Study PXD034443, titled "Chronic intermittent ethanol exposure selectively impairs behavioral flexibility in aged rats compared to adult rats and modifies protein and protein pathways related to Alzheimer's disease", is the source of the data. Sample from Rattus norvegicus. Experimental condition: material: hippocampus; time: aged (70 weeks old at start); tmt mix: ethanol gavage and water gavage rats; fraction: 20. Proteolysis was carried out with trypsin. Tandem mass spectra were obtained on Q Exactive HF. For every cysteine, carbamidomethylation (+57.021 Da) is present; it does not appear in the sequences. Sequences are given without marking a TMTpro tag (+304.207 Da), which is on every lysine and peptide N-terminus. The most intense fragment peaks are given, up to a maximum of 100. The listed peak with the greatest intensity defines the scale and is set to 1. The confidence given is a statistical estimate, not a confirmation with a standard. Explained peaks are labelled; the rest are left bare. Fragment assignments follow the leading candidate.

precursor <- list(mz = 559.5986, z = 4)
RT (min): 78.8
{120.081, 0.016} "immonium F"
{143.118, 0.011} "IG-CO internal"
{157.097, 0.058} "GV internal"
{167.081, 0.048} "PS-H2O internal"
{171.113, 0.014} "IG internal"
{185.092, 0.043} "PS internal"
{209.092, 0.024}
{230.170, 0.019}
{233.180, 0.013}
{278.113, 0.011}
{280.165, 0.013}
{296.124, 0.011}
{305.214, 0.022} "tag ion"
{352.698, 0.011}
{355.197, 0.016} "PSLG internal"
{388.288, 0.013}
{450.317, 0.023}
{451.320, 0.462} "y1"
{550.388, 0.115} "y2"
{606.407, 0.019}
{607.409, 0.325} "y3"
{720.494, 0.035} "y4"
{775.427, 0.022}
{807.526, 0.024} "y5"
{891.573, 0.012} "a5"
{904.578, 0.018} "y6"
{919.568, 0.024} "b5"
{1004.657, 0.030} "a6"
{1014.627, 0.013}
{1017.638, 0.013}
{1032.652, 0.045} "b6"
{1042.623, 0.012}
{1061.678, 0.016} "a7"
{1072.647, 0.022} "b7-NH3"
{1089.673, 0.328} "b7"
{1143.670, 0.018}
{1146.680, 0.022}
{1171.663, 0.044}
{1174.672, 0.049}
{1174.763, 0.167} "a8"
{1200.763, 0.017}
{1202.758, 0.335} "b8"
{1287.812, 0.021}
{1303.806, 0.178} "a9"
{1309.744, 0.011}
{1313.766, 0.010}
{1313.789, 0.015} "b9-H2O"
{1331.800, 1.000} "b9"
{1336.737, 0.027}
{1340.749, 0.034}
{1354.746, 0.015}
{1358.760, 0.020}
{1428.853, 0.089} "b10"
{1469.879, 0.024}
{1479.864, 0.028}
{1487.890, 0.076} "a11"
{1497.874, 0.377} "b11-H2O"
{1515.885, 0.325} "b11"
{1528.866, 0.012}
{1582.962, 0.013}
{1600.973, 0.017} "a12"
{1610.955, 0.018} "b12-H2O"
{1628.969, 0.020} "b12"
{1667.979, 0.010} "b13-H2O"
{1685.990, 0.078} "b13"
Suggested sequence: IRPTFIGIEPSLGVK
Probability correct: 0.99
Other possibilities: none
Elemental formula: C92[13C]14H177N21[15N]4O26 | Monoisotopic mass: 2234.3648 Da | Precursor error: +0.2 ppm | Cleavages seen: 10 of 14 | Precursor neutral mass: 2234.365 Da | Specificity: one end was not made by the enzyme | Order taken from the database: I1-F5